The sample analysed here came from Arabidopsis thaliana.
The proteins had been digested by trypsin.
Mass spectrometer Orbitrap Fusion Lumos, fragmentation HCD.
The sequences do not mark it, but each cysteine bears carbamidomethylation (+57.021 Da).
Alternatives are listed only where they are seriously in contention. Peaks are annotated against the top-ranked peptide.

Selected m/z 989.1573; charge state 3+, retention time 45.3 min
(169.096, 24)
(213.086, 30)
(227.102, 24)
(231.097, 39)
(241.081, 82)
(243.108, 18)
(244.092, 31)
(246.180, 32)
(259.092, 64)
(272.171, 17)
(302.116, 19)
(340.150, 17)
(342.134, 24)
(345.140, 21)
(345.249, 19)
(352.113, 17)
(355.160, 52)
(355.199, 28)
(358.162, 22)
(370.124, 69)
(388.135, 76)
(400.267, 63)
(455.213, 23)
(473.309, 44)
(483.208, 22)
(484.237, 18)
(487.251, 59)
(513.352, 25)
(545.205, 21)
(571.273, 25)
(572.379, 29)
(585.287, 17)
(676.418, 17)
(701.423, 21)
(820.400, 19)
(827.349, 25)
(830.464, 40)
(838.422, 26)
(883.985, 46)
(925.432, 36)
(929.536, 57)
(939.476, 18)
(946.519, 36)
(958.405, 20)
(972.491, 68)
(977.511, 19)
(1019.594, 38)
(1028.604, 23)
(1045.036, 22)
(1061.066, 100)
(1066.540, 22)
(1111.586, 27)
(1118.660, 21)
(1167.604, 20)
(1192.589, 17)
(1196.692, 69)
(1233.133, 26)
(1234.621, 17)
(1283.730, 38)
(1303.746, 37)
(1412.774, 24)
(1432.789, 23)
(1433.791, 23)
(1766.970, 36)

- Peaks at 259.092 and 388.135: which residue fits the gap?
  Taking the difference yields 129.043, in agreement with glutamate (E), residue mass 129.043.

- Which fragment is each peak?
  y2 +VK (246.18) | y3 +V (345.25) | y5 +GA (473.31) | y6 +V (572.38) | y7 +E (701.42) | y8 +E (830.46) | y9 +V (929.54) | y10 +V (1028.60) | y12 +PA (1196.69) | y13 +S (1283.73) | y14 +E (1412.77) | y17 +PEK (1766.97) | y17^2+ (883.99) | y21^2+ (1061.07) | y22^2+ +T (1111.59) | y24^2+ +DQ (1233.13) | b2 +EE (259.09) | b3 +E (388.14) | b2-H2O (241.08) | b3-H2O (370.12) | b4-H2O (483.21) | b7-H2O (827.35) | a2 (231.10) | internal PA (169.10) | internal EP (227.10) | internal DQ (244.09) | internal EID-H2O (340.15) | internal DQT (345.14) | internal PAGE (355.16) | internal PEK (355.20) | internal EID (358.16) | internal PEKES (571.27)

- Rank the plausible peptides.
  EEEIDQTPAGEPEKESPAVVEEVGAVVK
How sure: 0.99
Also possible: none

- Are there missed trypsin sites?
  1, on the C-terminal side of K14.

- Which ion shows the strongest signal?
  What appears at m/z 1061.066 is y21^2+, namely the last 21 residues (PAGEPEKESPAVVEEVGAVVK), charge 2+.

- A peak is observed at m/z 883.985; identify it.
  The ion observed at m/z 883.985 is y17^2+. It represents the last 17 residues (PEKESPAVVEEVGAVVK), charge 2+.

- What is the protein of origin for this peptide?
  Neurofilament protein-like protein (At3g05900, F4J9K9), residues 56 to 83; it is shared, with other genes numbering 2.